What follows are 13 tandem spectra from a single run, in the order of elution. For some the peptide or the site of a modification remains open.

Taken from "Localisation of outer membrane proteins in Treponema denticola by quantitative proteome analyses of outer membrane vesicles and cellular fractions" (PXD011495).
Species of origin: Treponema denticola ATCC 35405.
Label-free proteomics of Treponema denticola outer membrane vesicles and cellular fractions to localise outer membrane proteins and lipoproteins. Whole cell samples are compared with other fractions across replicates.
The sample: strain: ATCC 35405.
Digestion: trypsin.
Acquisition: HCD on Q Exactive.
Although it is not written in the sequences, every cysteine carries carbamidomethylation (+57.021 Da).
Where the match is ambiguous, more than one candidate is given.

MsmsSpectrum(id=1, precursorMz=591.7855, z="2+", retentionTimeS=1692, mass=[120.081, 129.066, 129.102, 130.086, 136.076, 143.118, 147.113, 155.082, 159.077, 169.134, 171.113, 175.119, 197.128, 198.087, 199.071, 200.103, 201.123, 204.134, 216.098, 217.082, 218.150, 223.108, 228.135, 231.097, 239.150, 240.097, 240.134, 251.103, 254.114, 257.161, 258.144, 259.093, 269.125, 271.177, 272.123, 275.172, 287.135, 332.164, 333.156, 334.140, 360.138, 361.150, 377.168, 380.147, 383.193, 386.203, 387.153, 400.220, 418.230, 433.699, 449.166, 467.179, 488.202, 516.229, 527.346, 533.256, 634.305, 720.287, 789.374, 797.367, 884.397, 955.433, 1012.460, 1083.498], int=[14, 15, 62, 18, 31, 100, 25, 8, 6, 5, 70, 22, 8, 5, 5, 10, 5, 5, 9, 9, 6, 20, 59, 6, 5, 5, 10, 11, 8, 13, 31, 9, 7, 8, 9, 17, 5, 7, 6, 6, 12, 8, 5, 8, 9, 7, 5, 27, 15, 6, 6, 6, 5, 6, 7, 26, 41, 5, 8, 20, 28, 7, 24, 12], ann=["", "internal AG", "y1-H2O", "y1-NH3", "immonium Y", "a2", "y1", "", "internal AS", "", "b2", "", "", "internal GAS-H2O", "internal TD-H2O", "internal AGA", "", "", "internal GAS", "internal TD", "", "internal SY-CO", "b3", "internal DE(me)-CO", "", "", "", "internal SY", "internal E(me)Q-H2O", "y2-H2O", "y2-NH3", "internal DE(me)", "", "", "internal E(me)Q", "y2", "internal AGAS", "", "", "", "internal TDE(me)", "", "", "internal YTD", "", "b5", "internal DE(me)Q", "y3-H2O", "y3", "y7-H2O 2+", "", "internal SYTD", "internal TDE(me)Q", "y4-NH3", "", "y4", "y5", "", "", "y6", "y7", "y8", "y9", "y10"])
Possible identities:
1) VAGASYTDE(me)QK	0.90
Mods: methylation on E9
Calculated monoisotopic mass: 1181.5564 Da
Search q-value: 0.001
Order taken from the database: none

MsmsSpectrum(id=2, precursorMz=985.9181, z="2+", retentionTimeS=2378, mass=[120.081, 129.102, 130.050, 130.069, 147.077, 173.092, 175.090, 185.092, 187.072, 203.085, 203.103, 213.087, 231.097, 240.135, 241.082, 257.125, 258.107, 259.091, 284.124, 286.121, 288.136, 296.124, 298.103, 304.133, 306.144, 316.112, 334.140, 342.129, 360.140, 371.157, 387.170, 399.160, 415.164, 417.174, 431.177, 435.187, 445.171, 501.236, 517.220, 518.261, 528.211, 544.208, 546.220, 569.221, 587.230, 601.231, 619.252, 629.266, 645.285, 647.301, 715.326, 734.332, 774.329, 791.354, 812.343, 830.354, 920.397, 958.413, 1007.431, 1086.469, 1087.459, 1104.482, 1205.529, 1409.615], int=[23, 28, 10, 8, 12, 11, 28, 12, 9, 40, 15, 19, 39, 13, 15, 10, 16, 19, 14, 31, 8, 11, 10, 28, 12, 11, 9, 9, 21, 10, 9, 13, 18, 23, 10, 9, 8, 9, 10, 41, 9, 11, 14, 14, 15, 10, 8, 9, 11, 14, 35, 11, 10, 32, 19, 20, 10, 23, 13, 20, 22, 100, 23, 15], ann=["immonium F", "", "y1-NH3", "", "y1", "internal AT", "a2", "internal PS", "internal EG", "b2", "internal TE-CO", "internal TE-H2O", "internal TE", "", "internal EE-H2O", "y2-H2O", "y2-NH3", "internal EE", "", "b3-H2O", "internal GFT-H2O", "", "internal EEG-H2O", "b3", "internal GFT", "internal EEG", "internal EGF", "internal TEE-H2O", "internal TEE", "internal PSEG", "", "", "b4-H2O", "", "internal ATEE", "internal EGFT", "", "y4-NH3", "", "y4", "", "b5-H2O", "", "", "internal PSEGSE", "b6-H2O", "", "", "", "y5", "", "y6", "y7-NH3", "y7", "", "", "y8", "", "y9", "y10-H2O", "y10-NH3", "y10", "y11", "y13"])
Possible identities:
1) MATEEGFTPSEGSEKN(deam)QQ	0.90
2) MATEEGFTPSEGSEKNQ(deam)Q	0.05
Mods: deamidation on N16
Calculated monoisotopic mass: 1969.8211 Da
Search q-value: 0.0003
Order taken from the database: M1-A2, G6-F7, K15-Q17

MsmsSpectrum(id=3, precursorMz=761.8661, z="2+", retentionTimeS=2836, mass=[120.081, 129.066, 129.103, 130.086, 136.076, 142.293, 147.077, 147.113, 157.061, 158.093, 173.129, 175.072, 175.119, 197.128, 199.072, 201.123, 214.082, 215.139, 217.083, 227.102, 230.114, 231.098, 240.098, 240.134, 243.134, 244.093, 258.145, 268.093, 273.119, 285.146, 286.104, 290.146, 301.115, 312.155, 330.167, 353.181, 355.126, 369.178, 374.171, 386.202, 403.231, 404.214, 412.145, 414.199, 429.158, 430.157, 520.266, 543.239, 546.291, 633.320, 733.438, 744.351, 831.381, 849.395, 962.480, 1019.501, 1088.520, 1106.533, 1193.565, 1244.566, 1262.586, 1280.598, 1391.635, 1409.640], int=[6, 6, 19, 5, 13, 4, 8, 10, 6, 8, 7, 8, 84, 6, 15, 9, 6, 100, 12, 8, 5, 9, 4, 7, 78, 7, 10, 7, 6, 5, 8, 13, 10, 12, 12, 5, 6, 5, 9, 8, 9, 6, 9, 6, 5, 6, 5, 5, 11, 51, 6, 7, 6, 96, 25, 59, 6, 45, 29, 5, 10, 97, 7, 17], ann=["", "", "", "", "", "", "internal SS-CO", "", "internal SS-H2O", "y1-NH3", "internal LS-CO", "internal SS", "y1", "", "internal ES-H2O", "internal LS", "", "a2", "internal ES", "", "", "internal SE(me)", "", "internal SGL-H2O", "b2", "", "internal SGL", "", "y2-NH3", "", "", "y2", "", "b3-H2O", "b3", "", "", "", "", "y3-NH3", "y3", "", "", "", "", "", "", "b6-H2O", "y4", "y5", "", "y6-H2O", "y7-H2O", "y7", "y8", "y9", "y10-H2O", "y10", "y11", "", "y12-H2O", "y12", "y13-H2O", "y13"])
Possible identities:
1) IESSSGLSESE(me)IDR	0.90
Mods: methylation on E11
Calculated monoisotopic mass: 1521.7158 Da
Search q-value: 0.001
Order taken from the database: S8-E9

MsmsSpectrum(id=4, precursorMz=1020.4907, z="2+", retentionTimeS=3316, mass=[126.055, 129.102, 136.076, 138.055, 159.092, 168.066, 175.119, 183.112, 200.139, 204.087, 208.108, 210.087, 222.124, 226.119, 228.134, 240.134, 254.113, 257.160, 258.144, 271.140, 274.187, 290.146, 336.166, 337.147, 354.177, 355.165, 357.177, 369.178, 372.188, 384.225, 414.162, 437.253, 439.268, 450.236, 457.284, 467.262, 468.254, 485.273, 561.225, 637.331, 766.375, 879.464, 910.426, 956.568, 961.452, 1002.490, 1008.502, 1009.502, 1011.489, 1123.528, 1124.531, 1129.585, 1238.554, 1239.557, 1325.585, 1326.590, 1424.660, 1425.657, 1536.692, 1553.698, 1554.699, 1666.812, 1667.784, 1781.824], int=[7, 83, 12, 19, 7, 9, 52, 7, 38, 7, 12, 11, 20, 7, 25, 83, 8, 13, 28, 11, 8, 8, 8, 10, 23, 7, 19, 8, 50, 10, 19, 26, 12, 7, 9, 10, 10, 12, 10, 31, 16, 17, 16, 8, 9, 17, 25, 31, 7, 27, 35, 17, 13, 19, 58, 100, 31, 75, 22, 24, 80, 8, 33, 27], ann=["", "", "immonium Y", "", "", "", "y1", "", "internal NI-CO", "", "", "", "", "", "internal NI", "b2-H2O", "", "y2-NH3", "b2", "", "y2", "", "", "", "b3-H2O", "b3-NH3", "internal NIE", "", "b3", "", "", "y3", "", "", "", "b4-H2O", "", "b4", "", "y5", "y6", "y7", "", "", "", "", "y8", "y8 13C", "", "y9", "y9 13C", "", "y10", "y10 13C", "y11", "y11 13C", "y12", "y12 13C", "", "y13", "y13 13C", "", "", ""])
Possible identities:
1) EKNIEVSDDEIEAEYVR at M+2	0.99
Mods: none
Calculated monoisotopic mass: 2036.9538 Da
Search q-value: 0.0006
Order taken from the database: E1-K2, A13-E14

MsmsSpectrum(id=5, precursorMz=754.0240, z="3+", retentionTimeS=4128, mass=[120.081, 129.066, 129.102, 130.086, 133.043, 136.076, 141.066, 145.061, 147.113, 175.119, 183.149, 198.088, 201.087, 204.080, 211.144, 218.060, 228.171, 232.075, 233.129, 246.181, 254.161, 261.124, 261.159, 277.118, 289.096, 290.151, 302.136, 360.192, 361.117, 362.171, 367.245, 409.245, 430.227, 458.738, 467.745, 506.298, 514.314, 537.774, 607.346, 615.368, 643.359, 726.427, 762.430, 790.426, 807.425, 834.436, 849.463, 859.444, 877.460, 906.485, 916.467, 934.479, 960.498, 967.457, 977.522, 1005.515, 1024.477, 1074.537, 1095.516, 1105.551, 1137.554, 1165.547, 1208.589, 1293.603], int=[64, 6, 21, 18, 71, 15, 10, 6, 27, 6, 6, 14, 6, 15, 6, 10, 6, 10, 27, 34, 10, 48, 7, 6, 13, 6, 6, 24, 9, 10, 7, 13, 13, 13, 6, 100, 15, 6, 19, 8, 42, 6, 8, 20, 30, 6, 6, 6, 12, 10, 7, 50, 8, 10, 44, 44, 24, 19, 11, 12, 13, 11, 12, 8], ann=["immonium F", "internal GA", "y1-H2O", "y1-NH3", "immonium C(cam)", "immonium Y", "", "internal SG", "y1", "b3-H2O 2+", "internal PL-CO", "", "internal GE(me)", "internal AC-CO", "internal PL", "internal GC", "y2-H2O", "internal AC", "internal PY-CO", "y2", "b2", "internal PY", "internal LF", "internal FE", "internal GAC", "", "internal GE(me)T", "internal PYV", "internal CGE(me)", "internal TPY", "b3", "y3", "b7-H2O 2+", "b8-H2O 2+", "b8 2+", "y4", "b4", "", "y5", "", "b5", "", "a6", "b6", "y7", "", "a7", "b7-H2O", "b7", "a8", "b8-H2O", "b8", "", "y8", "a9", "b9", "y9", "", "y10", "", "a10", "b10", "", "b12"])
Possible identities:
1) RPLFEFSGACAGCGE(me)TPYVK	0.90
Mods: methylation on E15
Calculated monoisotopic mass: 2259.0453 Da
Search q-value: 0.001
Order taken from the database: R1-P2, G14-E15

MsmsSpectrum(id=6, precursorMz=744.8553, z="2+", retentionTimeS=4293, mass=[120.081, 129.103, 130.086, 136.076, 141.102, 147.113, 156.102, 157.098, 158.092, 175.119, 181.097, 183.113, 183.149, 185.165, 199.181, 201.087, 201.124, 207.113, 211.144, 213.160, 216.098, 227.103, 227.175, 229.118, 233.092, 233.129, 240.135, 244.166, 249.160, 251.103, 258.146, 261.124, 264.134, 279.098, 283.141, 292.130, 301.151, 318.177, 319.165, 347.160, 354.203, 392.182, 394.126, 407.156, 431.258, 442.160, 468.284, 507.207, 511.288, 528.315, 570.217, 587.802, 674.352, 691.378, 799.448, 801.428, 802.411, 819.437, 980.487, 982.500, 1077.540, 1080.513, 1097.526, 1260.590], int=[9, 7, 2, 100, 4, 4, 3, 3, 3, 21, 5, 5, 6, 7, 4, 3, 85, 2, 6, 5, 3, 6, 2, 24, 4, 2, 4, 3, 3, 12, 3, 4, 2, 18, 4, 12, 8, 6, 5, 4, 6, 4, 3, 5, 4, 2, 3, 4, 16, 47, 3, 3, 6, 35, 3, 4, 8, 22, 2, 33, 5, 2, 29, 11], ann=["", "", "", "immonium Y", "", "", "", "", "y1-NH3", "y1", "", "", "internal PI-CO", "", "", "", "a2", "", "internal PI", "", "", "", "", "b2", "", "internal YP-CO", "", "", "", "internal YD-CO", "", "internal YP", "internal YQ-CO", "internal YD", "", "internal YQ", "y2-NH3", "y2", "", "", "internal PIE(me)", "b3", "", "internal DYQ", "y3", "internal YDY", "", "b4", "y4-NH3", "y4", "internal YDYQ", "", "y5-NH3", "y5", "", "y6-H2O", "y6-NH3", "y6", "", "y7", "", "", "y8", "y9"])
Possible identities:
1) DLYDYQYPIE(me)R	0.90
Mods: methylation on E10
Calculated monoisotopic mass: 1487.6933 Da
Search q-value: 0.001
Order taken from the database: D1-L2

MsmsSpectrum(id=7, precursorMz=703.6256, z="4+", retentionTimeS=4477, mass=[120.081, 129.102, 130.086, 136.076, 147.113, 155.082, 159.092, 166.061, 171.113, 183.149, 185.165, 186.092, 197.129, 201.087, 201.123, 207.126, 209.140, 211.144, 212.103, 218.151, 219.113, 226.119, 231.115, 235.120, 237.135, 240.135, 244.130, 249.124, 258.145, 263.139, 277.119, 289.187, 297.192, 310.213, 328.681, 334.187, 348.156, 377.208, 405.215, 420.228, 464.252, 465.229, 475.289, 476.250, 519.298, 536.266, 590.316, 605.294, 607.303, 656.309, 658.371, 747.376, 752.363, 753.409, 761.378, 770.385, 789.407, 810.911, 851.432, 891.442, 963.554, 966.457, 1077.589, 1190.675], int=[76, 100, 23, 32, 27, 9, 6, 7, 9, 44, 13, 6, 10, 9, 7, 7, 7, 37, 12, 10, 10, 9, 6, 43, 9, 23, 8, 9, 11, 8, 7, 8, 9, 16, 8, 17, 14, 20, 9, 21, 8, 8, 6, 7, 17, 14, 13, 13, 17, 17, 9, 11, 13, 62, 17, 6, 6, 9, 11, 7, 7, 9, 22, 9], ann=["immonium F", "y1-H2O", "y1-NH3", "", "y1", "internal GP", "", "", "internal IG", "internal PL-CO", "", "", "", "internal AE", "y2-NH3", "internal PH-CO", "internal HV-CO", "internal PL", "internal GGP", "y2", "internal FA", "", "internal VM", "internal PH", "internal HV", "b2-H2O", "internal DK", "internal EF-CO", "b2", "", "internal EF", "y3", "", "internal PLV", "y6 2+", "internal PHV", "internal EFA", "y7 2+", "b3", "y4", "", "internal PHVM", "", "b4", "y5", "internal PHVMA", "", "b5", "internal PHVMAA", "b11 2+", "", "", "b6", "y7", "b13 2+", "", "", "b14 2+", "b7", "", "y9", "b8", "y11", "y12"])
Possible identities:
1) KEFAEFVDKGCPLVIGGPLPHVMAAK at M+1	0.99
Mods: only the fixed ones
Calculated monoisotopic mass: 2809.4659 Da
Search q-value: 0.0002
Order taken from the database: K1-E2, K9-C11, P12-L13, P18-L19

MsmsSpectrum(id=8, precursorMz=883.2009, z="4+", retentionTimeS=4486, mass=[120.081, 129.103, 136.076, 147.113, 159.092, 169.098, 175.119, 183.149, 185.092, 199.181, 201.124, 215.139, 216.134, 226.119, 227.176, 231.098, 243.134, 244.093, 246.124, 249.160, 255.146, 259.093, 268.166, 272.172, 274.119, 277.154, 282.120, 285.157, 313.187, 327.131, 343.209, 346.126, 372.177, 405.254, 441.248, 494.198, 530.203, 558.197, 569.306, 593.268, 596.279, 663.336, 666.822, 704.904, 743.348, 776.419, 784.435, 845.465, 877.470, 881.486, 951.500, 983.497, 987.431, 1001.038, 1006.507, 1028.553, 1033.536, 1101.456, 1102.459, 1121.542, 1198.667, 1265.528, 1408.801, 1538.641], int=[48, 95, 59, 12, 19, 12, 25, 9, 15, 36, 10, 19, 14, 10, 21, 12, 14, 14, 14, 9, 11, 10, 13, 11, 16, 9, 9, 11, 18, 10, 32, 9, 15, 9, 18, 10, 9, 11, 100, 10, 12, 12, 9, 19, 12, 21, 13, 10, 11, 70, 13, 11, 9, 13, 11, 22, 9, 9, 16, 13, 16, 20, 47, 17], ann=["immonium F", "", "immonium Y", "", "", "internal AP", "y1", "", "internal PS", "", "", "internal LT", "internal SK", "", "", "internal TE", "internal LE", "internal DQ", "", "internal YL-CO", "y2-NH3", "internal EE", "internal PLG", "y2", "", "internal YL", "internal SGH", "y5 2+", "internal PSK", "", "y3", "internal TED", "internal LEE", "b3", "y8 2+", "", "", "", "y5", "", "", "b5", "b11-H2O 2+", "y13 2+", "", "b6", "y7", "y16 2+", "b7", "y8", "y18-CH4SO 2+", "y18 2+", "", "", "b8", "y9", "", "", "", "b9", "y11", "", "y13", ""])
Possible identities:
1) KYLEELTEDQTLVM(ox)ESGHPLGLFPSKPEAPR at M+2	0.98
Mods: oxidation on M14
Calculated monoisotopic mass: 3526.7654 Da
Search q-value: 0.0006
Order taken from the database: K1-L3, Q10-V13, M14-E15, S16-H18, P19-L20, G21-L22, S25-K26, P27-E28

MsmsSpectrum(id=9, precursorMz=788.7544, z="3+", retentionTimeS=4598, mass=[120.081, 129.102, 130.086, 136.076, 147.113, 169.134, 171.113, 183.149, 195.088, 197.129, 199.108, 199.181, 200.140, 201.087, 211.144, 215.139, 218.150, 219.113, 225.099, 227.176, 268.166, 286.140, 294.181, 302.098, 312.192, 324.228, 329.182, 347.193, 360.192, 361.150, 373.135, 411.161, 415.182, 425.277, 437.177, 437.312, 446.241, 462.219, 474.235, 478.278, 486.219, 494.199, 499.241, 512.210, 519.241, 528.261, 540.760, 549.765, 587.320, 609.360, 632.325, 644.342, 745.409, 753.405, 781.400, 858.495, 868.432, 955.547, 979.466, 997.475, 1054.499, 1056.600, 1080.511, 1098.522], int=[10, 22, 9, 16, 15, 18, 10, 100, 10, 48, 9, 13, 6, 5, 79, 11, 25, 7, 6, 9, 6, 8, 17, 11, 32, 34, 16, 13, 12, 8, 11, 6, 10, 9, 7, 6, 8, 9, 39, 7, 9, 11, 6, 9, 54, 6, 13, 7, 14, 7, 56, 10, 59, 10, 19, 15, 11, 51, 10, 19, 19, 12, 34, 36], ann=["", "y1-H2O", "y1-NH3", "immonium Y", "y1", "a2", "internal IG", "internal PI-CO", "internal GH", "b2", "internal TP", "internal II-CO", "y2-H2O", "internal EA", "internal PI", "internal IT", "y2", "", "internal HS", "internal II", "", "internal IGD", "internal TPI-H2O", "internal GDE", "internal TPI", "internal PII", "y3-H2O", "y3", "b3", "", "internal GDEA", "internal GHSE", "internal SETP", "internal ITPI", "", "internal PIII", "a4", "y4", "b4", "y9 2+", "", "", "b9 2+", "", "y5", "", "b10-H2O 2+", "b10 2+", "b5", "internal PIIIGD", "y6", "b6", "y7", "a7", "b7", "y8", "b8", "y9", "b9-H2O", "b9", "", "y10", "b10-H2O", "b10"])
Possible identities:
1) (+26)-LGYNIGHSETPITPIIIGDEAK	0.90
Mods: an acetaldehyde adduct on the N-terminus
Calculated monoisotopic mass: 2363.2373 Da
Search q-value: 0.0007
Order taken from the database: L1-G2, P11-I12

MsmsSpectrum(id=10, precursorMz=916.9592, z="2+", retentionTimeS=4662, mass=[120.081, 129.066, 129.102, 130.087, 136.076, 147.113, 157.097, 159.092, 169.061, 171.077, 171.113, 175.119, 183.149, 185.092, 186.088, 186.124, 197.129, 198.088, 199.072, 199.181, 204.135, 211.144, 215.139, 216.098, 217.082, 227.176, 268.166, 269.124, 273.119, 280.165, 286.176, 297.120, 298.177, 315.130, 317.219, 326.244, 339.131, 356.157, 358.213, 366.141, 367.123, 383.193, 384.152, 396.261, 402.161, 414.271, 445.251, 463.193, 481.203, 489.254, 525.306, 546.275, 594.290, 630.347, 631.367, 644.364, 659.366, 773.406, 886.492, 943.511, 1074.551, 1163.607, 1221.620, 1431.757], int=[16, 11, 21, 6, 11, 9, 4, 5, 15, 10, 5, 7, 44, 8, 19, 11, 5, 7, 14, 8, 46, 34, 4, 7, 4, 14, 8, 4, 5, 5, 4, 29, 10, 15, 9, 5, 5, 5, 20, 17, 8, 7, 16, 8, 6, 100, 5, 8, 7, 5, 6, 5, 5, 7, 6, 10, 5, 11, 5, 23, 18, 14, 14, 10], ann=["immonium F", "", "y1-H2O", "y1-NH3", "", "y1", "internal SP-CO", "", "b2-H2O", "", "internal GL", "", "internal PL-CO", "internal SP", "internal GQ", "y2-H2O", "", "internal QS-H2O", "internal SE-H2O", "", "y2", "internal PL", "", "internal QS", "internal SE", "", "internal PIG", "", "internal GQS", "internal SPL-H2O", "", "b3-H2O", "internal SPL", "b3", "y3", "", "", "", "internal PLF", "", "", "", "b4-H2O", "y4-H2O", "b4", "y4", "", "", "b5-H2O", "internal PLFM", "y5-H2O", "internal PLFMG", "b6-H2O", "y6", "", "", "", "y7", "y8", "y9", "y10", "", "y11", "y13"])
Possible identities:
1) EGQSPLFMGLE(me)SEPIGK	0.65
2) EGQSPLFMGLESE(me)PIGK	0.20

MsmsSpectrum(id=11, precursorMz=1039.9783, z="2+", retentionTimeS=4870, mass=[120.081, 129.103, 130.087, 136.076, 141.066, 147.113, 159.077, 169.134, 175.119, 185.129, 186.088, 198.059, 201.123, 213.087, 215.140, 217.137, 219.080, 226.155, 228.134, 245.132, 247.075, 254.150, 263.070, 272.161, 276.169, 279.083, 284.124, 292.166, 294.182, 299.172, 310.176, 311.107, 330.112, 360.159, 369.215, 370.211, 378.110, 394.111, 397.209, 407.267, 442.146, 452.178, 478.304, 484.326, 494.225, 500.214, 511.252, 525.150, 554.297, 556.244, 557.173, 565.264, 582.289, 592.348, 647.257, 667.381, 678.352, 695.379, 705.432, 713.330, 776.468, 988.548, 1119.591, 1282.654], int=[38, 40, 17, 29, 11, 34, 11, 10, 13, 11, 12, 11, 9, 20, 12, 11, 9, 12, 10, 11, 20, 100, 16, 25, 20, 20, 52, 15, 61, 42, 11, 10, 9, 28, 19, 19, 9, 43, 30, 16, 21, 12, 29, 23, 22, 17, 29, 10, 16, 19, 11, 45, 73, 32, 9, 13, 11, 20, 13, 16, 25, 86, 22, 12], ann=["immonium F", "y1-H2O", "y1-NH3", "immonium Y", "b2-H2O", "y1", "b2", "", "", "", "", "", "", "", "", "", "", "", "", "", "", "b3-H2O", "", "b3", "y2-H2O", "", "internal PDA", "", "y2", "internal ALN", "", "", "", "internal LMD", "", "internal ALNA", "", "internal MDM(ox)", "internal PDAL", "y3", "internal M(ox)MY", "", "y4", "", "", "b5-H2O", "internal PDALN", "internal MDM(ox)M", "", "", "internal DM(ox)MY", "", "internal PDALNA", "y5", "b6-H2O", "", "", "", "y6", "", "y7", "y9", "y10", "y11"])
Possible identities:
1) GTLMDM(ox)MYMPDALNAIFK at M+1	0.70
2) GTLMDMM(ox)YMPDALNAIFK at M+1	0.25

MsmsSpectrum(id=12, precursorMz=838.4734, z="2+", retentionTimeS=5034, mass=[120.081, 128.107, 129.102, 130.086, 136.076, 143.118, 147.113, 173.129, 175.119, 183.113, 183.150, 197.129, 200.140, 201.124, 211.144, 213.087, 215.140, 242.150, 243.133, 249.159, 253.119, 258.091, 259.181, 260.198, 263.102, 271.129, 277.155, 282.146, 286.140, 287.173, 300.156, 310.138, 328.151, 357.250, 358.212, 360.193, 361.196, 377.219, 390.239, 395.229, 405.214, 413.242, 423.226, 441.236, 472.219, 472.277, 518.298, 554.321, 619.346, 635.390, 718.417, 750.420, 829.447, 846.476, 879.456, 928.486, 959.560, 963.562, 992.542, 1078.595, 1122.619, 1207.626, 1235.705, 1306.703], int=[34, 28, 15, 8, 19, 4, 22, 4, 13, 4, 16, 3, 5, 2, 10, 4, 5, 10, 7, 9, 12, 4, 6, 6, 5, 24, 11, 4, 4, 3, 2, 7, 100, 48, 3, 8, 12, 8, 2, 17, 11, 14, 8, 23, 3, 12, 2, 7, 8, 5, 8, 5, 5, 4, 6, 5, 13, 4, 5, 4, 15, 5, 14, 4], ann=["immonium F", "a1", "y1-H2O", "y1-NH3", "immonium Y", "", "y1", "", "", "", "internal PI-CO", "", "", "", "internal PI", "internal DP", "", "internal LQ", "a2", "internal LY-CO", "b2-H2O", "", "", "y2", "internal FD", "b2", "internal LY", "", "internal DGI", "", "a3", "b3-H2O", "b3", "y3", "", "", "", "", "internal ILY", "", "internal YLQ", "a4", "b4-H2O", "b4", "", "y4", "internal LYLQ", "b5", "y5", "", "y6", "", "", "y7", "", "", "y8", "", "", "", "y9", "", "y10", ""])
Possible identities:
1) (ac)-IDGILYLQVFDPIK	0.85
2) none of these	0.15
Mods: acetylation on the N-terminus
Calculated monoisotopic mass: 1674.9233 Da
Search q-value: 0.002
Order taken from the database: I1-D2

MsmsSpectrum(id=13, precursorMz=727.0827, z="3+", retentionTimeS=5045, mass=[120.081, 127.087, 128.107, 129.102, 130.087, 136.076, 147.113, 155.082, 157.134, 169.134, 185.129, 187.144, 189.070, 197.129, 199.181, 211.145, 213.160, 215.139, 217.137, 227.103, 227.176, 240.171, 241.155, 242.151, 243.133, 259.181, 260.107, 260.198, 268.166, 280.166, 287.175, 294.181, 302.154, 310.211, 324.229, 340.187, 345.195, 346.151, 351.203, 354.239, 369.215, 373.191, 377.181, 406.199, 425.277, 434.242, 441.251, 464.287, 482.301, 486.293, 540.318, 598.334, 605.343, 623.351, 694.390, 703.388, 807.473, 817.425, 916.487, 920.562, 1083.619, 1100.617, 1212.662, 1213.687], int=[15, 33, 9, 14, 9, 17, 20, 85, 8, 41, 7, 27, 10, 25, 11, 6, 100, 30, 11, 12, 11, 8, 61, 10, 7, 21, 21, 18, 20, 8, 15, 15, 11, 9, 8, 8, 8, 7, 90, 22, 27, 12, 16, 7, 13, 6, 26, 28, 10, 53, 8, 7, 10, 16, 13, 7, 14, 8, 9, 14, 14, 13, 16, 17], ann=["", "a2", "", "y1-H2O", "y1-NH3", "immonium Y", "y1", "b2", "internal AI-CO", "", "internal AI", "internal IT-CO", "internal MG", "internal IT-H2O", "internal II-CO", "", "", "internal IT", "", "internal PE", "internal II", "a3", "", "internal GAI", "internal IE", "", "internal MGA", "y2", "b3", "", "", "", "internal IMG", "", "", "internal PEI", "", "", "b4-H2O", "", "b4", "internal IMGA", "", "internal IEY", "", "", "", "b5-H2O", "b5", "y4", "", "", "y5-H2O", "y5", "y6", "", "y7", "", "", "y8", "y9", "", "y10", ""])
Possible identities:
1) (+26)-AGITIIMGAIEYLLAHPEIK	0.90
Mods: an acetaldehyde adduct on the N-terminus
Calculated monoisotopic mass: 2178.2122 Da
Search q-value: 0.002
Order taken from the database: A1-G2, I6-I10, P17-E18